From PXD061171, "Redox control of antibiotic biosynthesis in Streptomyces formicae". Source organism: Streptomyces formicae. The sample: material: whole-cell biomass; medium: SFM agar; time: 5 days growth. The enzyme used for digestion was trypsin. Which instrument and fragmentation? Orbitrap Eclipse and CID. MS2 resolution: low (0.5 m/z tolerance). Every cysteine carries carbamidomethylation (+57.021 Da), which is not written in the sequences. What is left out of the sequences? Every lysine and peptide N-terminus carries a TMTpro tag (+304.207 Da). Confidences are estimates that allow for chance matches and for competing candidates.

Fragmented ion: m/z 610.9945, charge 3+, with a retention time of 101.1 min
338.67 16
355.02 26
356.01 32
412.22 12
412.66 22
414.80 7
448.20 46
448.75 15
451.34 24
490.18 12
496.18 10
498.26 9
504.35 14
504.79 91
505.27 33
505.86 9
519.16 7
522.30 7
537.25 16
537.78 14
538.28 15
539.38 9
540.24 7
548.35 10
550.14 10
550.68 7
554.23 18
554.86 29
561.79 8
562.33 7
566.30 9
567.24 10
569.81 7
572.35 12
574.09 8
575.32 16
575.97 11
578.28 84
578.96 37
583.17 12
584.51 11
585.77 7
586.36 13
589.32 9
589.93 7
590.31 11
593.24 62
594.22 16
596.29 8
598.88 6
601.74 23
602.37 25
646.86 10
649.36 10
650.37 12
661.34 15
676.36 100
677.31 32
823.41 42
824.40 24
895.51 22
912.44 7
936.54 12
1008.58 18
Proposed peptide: NEIYALFPAFADR, confident, 99%
Modified residues: only the fixed ones
Molecular formula: C80[13C]7H128N18[15N]2O23
Error: -1.1 ppm
Explained intensity: 38%
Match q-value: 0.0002
Fragment matches:
338.67: y6(2+)
412.22: y7(2+)
448.20: b5(2+)
504.35: y9(2+)
505.27: b6(2+)
548.35: b2
562.33: y5-17
578.28: b7(2+)
585.77: y10(2+)
661.34: b3
676.36: y6
677.31: y6 iso1
823.41: y7
895.51: b5
936.54: y8
1008.58: b6